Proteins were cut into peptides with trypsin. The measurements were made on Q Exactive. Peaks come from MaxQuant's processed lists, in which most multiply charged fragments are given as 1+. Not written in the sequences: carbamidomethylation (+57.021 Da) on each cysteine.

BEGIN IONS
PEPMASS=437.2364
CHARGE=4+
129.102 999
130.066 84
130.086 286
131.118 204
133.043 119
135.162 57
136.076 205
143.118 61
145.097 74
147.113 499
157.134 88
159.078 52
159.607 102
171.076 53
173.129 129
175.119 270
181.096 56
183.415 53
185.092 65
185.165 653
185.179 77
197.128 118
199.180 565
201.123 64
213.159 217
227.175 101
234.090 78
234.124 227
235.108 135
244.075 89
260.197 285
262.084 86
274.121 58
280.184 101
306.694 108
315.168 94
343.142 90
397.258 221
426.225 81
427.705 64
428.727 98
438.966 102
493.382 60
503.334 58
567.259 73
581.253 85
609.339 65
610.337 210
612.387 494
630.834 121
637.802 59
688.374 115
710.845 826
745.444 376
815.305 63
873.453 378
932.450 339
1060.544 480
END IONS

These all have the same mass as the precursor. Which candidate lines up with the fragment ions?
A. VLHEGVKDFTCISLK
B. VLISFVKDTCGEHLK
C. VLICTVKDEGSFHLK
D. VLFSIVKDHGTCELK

The answer is VLICTVKDEGSFHLK, option C. Matched fragment ions of the b and y series: 3 for A, 5 for B, 9 for C and 3 for D.

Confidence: 99%
Fragment assignments: y1 147.11; y2 260.20; y3 397.26; y6 688.37; y8 932.45; y9 1060.54; y11(2+) 630.83; y12(2+) 710.85; b2 213.16; y1-H2O 129.10; y1-NH3 130.09; a2 185.17; immonium C(cam) 133.04